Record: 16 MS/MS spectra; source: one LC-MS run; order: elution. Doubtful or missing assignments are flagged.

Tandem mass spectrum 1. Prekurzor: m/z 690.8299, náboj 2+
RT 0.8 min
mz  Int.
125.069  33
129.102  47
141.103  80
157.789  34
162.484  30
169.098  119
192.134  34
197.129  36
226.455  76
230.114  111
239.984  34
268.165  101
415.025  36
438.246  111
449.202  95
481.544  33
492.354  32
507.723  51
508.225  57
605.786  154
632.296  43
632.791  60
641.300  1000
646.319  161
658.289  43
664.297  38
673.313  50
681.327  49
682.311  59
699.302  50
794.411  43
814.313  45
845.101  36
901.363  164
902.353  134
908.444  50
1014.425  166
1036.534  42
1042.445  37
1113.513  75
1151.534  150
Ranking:
1. TQDQNLQDGPHK - 0.99
Molecular formula: C56H89N19O22 | Monoisotopic mass: 1379.6430 Da | Error: +1.7 ppm | Precursor neutral mass: 1379.645 Da | Termini: one end was not made by the enzyme
Peak labels:
129.102 → y1-H2O
230.114 → b2
438.246 → y4
664.297 → y6-NH3
681.327 → y6
682.311 → precursor-NH3++
794.411 → y7
908.444 → y8
1036.534 → y9
1151.534 → y10

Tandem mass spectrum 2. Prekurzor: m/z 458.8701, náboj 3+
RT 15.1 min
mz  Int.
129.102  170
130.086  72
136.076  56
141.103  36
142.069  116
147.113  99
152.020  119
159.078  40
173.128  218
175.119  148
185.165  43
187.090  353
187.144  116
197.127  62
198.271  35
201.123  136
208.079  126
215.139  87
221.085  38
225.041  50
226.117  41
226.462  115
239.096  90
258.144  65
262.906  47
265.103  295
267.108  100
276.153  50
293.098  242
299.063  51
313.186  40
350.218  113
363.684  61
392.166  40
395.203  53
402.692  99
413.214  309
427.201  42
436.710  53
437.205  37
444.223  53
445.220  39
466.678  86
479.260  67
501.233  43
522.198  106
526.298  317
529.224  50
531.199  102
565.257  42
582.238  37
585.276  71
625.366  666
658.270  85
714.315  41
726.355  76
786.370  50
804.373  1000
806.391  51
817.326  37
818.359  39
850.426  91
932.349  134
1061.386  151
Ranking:
1. ITVEDCEGTHDR - 0.99
Molecular formula: C54H87N17O23S | Monoisotopic mass: 1373.5881 Da | Error: +0.2 ppm | Precursor neutral mass: 1373.588 Da
Peak labels:
175.119 → y1
187.144 → a2
197.127 → b2-H2O
215.139 → b2
427.201 → y3
466.678 → y8++
522.198 → y9-H2O++
531.199 → y9++
585.276 → y5
714.315 → y6
817.326 → y7
932.349 → y8
1061.386 → y9

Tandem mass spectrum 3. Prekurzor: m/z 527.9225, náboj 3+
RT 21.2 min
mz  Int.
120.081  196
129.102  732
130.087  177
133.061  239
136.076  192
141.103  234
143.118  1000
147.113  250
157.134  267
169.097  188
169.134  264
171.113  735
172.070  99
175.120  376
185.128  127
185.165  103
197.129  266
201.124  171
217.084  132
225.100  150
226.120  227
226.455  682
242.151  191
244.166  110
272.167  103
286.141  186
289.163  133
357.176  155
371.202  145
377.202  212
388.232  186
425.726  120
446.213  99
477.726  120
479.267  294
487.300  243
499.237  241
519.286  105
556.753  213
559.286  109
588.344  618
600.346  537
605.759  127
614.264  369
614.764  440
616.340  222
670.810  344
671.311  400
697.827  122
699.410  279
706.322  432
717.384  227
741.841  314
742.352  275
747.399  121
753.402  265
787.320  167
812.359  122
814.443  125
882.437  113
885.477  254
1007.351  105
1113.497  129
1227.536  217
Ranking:
1. VAALDDDEHEALQR - 0.99
Molecular formula: C65H104N20O26 | Monoisotopic mass: 1580.7431 Da | Error: +1.6 ppm | Precursor neutral mass: 1580.746 Da | Termini: one end was not made by the enzyme
Peak labels:
143.118 → a2
171.113 → b2
175.120 → y1
242.151 → b3
377.202 → y6++
487.300 → y4
499.237 → y8++
556.753 → y9++
605.759 → y10-NH3++
614.264 → y10++
614.764 → y10++ isotope
616.340 → y5
670.810 → y11++
671.311 → y11++ isotope
706.322 → y12++
741.841 → y13++
753.402 → y6
882.437 → y7
1227.536 → y10

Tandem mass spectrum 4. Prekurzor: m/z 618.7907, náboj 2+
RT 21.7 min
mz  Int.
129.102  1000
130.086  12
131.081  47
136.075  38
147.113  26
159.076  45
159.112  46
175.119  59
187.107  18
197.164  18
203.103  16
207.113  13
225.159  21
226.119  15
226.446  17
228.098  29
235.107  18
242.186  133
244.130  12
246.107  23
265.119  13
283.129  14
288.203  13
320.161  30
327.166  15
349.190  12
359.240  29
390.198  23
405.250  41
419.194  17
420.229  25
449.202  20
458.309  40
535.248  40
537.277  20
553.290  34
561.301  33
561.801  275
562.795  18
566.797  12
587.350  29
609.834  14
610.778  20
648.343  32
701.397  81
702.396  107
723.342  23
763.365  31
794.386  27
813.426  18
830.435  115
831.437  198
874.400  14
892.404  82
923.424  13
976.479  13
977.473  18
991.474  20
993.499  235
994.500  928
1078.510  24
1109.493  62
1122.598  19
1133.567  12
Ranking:
1. SASVEDIN(deam)AAMK - 0.90
Molecular formula: C50H85N13O21S | Monoisotopic mass: 1235.5704 Da | Error: -2.8 ppm | Precursor neutral mass: 1235.567 Da
Peak labels:
129.102 → y1-H2O
130.086 → y1-NH3
131.081 → a2
147.113 → y1
159.076 → b2
228.098 → b3-H2O
246.107 → b3
327.166 → b4-H2O
349.190 → y3
420.229 → y4
535.248 → y5
648.343 → y6
763.365 → y7
874.400 → y8-H2O
892.404 → y8
991.474 → y9
1078.510 → y10

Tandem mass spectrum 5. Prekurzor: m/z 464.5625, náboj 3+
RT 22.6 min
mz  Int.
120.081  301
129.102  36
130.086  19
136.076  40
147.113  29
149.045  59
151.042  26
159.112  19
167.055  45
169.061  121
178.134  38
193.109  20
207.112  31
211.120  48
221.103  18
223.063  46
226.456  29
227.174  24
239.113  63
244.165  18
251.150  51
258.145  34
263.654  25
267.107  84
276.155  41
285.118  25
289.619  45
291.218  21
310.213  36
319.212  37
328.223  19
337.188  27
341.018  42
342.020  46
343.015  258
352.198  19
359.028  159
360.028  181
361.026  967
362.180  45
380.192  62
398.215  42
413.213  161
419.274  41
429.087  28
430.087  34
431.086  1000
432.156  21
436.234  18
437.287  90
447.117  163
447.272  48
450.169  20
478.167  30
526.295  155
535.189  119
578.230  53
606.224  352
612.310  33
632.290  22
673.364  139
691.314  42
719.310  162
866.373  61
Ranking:
1. AN(-nh3)GDHGAIFLHEK - 0.75
Precursor neutral mass: 1390.666 Da
Peak labels:
120.081 → immonium F
129.102 → y1-H2O
130.086 → y1-NH3
147.113 → y1
169.061 → b2
207.112 → y3++
258.145 → y2-H2O
263.654 → y4++
276.155 → y2
337.188 → y5++
362.180 → internal-LHE-H2O
380.192 → internal-LHE
398.215 → internal-FLH
413.213 → y3
450.169 → a5
478.167 → b5
526.295 → y4
535.189 → b6
578.230 → a7
606.224 → b7
612.310 → y11++
673.364 → y5
691.314 → a8
719.310 → b8
866.373 → b9

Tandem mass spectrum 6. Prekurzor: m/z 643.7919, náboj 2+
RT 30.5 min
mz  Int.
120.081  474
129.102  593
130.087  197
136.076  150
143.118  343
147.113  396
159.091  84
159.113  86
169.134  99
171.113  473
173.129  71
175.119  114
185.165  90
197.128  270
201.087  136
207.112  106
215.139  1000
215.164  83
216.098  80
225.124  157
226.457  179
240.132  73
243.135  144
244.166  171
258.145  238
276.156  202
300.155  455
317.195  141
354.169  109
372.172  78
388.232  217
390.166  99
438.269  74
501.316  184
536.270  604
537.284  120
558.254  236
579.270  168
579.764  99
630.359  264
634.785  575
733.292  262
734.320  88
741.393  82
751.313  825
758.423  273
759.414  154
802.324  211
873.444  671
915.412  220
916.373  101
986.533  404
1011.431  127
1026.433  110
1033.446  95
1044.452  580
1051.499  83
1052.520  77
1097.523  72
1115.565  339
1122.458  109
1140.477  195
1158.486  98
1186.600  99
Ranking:
1. EIELEDPYEK + a sodium ion in place of a proton (+21.982 Da) (site open) - 0.90
Precursor neutral mass: 1285.569 Da
Peak labels:
129.102 → y1-H2O
130.087 → y1-NH3
136.076 → immonium Y
147.113 → y1
215.139 → a2
225.124 → b2-H2O
243.135 → b2
258.145 → y2-H2O
276.156 → y2
354.169 → b3-H2O
390.166 → internal-PYE
536.270 → y4
579.270 → y9++
634.785 → precursor-H2O++
751.313 → b6
802.324 → y6
915.412 → y7
1011.431 → b8
1026.433 → y8-H2O
1044.452 → y8
1122.458 → b9-H2O
1140.477 → b9

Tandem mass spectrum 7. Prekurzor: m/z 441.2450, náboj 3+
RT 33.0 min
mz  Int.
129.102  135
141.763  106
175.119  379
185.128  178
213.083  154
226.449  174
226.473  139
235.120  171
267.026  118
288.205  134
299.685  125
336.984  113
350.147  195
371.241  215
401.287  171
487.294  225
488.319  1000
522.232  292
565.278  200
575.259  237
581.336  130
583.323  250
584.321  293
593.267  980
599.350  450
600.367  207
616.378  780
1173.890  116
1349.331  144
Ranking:
1. PHDTAALQSLLR - 0.99
Molecular formula: C57H96N18O18 | Monoisotopic mass: 1320.7150 Da | Error: -1.4 ppm | Precursor neutral mass: 1320.713 Da
Peak labels:
175.119 → y1
185.128 → internal-AL
235.120 → b2
288.205 → y2
299.685 → y5-H2O++
350.147 → b3
401.287 → y3
488.319 → y4
522.232 → b5
565.278 → a6
575.259 → b6-H2O
593.267 → b6
599.350 → y5-NH3
616.378 → y5

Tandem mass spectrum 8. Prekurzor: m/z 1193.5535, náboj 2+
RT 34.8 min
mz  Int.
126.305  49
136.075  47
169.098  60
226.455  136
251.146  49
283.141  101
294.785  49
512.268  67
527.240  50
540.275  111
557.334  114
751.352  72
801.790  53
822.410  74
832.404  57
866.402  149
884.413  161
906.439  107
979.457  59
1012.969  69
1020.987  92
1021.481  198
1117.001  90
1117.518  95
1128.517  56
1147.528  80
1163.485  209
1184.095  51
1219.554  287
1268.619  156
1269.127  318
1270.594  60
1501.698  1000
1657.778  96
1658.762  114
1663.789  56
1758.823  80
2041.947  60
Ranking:
1. GTDAPGQTGVPGQPTDAELAEMSR with an M+1 precursor - 0.90
Molecular formula: C97H157N29O39S | Monoisotopic mass: 2384.0914 Da | Precursor neutral mass: 2385.092 Da (M+1 peak)
Peak labels:
169.098 → internal-AP
283.141 → internal-PGQ
540.275 → internal-PGQTGV
751.352 → y14++
866.402 → b10-H2O
884.413 → b10
906.439 → y8
1020.987 → y20++
1021.481 → y9
1219.554 → y11
1501.698 → y14
1657.778 → y16
1758.823 → y17

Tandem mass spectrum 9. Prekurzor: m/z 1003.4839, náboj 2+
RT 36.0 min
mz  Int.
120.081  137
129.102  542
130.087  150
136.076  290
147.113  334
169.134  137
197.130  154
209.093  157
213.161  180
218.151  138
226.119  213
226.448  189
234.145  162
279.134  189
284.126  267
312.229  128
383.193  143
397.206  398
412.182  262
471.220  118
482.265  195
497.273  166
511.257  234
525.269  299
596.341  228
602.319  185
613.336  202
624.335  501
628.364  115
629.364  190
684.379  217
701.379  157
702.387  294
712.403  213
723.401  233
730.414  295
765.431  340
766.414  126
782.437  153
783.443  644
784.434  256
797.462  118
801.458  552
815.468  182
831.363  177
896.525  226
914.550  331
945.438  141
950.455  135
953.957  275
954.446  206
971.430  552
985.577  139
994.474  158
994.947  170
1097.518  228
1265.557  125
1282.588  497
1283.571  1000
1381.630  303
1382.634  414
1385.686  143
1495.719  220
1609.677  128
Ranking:
1. VPADQLVGEENQ(deam)GWTYAK - 0.50
2. VPADQLVGEEN(deam)QGWTYAK - 0.45
Precursor neutral mass: 2004.953 Da
Peak labels, assuming the first:
129.102 → y1-H2O
130.087 → y1-NH3
136.076 → immonium Y
147.113 → y1
169.134 → a2
197.130 → b2
218.151 → y2
284.126 → internal-PAD
383.193 → b4
412.182 → internal-PADQ
482.265 → y4
511.257 → b5
525.269 → internal-PADQL
596.341 → a6
624.335 → b6
723.401 → b7
945.438 → y17-NH3++
950.455 → y8-H2O
953.957 → y17++
994.474 → precursor-H2O++
1097.518 → y9
1265.557 → y11-H2O
1283.571 → y11
1382.634 → y12
1495.719 → y13

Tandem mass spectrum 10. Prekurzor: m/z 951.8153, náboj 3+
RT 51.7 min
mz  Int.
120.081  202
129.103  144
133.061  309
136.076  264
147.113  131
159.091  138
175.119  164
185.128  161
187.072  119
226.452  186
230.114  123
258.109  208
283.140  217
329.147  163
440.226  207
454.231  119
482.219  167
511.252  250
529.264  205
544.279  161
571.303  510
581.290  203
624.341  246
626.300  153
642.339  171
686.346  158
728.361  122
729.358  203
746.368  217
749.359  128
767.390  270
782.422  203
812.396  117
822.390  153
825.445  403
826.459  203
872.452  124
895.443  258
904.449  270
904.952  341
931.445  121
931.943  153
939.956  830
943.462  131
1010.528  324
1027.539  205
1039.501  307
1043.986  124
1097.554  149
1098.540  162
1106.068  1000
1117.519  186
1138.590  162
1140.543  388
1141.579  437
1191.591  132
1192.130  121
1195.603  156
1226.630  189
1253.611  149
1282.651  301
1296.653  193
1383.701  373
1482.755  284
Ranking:
1. LASEAGLPDGVFNVVTGSGAEVGTALAGHR with an M+1 precursor - 0.80
2. LASEAGLPDGVFN(deam)VVTGSGAEVGTALAGHR - 0.05
Precursor neutral mass: 2852.424 Da (M+1 peak)
Peak labels, assuming the first:
120.081 → immonium F
175.119 → y1
185.128 → b2
230.114 → internal-GTA
258.109 → internal-EAG
454.231 → b5-H2O
511.252 → b6-H2O
529.264 → b6
624.341 → b7-H2O
642.339 → b7
782.422 → y8
1010.528 → b11
1097.554 → y23-NH3++
1106.068 → y23++
1138.590 → y12
1226.630 → y26++
1253.611 → b13-H2O
1282.651 → y14
1383.701 → y15
1482.755 → y16

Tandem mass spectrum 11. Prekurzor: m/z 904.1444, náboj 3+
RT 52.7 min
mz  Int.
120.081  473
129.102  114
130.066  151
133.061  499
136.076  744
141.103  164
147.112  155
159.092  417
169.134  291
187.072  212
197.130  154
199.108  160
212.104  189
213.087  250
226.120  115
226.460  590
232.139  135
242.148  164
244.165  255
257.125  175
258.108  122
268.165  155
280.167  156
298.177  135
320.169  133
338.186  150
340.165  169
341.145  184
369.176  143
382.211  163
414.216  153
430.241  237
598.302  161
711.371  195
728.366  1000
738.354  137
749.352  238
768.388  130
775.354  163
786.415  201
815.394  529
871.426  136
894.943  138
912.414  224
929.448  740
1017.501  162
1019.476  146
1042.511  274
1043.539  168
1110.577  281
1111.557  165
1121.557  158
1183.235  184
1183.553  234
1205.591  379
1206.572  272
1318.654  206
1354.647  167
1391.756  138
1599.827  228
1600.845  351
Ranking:
1. ADSLTQIGPQVPALIYLNSPSNPTGR with an M+1 precursor - 0.90
Molecular formula: C119H193N33O39 | Monoisotopic mass: 2708.4133 Da | Precursor neutral mass: 2709.411 Da (M+1 peak)
Peak labels:
136.076 → immonium Y
169.134 → internal-VP-CO
187.072 → b2
197.130 → internal-VP
199.108 → internal-PT
212.104 → internal-NP
226.120 → internal-PQ
232.139 → y2
242.148 → internal-QI
268.165 → internal-IGP
369.176 → b4-H2O
430.241 → y4
711.371 → b7-H2O
728.366 → y7
768.388 → b8-H2O
786.415 → b8
815.394 → y8
912.414 → y9-NH3
929.448 → y9
1042.511 → y10
1110.577 → b11
1205.591 → y11
1318.654 → y12
1391.756 → b14
1599.827 → y15

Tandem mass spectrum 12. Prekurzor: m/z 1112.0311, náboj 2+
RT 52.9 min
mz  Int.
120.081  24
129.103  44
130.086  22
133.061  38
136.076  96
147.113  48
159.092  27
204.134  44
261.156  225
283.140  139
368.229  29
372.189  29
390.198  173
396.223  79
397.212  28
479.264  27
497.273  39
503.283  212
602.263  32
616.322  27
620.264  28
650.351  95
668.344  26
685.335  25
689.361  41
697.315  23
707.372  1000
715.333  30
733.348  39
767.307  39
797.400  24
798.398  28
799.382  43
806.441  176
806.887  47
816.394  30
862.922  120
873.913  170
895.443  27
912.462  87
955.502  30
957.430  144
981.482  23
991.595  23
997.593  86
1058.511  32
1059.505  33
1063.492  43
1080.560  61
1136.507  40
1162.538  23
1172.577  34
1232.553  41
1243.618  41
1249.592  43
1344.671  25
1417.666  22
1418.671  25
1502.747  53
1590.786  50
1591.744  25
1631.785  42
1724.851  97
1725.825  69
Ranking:
1. IDSLYEGTTAIQ(deam)AQDFFFR - 0.45
2. IDSLYEGTTAIQAQ(deam)DFFFR - 0.35
Precursor neutral mass: 2222.048 Da
Peak labels, assuming the first:
120.081 → immonium F
136.076 → immonium Y
616.322 → y4
816.394 → y14++
912.462 → y7-H2O
1059.505 → y8
1172.577 → y9
1243.618 → y10
1344.671 → y11
1502.747 → y13
1631.785 → y14

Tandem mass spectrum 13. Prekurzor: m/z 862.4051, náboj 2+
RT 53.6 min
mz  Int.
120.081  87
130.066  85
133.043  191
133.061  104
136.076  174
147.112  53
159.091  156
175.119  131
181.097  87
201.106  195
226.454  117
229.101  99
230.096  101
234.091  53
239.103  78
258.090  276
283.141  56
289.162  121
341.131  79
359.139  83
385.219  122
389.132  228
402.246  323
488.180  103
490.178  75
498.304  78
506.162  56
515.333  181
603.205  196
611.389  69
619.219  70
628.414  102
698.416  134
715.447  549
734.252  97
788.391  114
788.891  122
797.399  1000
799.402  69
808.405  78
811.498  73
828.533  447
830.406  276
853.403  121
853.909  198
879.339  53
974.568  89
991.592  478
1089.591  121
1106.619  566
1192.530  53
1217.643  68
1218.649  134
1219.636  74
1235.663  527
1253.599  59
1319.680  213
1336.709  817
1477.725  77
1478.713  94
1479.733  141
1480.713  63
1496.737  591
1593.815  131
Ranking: unknown
Precursor neutral mass: 1722.796 Da

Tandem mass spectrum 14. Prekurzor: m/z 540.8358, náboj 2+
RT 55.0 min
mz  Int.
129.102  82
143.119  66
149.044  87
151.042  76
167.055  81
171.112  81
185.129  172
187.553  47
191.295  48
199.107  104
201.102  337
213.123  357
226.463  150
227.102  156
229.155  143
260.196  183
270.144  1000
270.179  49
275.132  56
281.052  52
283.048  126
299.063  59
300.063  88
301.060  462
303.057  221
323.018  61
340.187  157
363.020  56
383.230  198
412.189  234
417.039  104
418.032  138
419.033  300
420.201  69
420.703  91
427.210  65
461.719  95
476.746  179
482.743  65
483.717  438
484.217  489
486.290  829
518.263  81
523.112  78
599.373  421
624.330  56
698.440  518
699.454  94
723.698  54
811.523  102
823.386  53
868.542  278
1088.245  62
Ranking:
1. (fo)-AIGLVLPELK - 0.85
Molecular formula: C51H89N11O14 | Monoisotopic mass: 1079.6590 Da | Error: -1.8 ppm | Precursor neutral mass: 1079.657 Da
Peak labels:
129.102 → y1-H2O
143.119 → internal-IG-CO
171.112 → internal-IG
185.129 → a2
199.107 → internal-PE-CO
213.123 → b2
227.102 → internal-PE
260.196 → y2
270.144 → b3
270.179 → internal-GLV
340.187 → internal-LPE
383.230 → b4
486.290 → y4
599.373 → y5
698.440 → y6
811.523 → y7
868.542 → y8

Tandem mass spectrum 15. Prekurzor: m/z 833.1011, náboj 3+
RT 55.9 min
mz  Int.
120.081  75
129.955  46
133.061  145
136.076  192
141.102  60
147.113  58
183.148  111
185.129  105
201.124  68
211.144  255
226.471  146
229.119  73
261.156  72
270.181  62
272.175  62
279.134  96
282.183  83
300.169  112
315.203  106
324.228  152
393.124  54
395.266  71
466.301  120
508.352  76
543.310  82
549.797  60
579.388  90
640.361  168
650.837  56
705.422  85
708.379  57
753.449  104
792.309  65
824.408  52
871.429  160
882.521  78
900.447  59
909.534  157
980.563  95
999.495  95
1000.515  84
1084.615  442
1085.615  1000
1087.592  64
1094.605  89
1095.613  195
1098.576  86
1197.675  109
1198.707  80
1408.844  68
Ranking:
1. IWVTDDGLVVMASEAGVLPLDPAK with an M+1 precursor - 0.90
Molecular formula: C113H182N26O35S | Monoisotopic mass: 2495.2982 Da | Precursor neutral mass: 2496.281 Da (M+1 peak)
Peak labels:
147.113 → y1
201.124 → y2-NH3
270.181 → internal-GLV
272.175 → a2
300.169 → b2
315.203 → y3
324.228 → internal-LPL
543.310 → y5
640.361 → y6
753.449 → y7
900.447 → b8
909.534 → y9
980.563 → y10
999.495 → b9
1098.576 → b10

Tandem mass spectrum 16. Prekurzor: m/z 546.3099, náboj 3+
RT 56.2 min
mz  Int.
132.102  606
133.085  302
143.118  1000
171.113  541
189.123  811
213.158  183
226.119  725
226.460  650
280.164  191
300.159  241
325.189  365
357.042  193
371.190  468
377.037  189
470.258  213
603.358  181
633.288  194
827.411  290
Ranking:
1. AVEAVLDEIAPQVIGL - 0.90
Molecular formula: C74H125N17O24 | Monoisotopic mass: 1635.9083 Da | Error: -0.3 ppm | Precursor neutral mass: 1635.908 Da | Termini: one end was not made by the enzyme
Peak labels:
132.102 → y1
143.118 → a2
171.113 → b2
189.123 → y2
213.158 → internal-VL
226.119 → internal-PQ
300.159 → b3
325.189 → internal-PQV
371.190 → b4
470.258 → b5
827.411 → b8

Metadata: FLAG immunoprecipitation from cell lysates; reduction with TCEP, alkylation with iodoacetamide, trypsin digestion 16 h at 37 °C, C18 cleanup; LC-MS/MS on Orbitrap, Proteome Discoverer results. Experimental condition: organism: Mycobacterium smegmatis; material: cell lysate immunoprecipitate; treatment: anti-FLAG pull-down; time: 12 h growth. Enzyme: trypsin. The peptide ions were fragmented by HCD; the mass spectrometer was orbitrap.